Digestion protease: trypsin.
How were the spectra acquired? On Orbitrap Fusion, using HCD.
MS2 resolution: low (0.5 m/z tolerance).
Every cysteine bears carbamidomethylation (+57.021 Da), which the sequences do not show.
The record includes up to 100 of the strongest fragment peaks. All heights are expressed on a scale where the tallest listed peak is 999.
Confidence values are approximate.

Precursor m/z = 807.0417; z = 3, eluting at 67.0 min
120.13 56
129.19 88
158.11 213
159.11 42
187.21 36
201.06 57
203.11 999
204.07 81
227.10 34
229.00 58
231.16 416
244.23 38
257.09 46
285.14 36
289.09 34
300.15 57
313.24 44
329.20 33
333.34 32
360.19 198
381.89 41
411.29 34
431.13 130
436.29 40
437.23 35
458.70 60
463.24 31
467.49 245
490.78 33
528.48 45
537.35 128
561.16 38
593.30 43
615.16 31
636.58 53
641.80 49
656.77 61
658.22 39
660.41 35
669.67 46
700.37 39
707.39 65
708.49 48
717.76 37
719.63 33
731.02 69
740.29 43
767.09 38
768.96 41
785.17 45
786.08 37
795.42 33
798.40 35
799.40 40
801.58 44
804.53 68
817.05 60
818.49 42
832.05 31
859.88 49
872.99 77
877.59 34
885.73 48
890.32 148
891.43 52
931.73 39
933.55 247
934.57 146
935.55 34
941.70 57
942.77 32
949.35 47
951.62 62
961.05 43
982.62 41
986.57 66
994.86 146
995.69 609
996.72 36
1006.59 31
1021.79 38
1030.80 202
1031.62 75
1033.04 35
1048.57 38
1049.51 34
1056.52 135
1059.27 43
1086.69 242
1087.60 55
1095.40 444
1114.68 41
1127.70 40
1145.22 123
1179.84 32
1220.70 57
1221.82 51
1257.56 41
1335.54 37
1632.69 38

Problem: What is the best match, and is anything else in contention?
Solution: {"MVEAPIFHCNGDDPEAVTFAAK": "near certain"}

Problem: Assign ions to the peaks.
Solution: 436.29 y4+, 537.35 y5+, 707.39 y7+, 933.55 y9+, 467.49 y9++, 1048.57 y10+, 1220.70 y12+, 890.32 y16++, 994.86 y18++, 1030.80 y19++, 1095.40 y20++, 231.16 b2+, 360.19 b3+, 431.13 b4+, 463.24 b8++, 129.19 y1-H2O+, 818.49 y8-H2O+, 203.11 a2+, 120.13 imm F, 934.57 y9+ isotope, 1221.82 y12+ isotope

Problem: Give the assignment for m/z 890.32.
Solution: The signal at m/z 890.32 is annotated y16++: the last 16 residues (FHCNGDDPEAVTFAAK), charge 2+.

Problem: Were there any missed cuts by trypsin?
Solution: No missed sites.

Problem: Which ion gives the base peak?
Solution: The peak at m/z 203.11 is assigned to a2+, which represents the first 2 residues (MV), charge 1+, minus CO.